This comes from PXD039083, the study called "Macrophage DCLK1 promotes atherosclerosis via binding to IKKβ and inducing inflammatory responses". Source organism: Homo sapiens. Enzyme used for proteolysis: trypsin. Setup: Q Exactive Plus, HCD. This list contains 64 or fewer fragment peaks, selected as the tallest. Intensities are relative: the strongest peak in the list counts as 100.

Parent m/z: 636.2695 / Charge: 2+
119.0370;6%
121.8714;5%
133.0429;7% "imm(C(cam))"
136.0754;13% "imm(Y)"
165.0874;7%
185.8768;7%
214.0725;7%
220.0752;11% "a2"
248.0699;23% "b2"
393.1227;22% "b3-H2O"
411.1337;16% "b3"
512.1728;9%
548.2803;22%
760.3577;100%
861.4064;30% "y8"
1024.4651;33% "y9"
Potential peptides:
* SC[Carbamidomethyl]YNRNEGGSK [60%]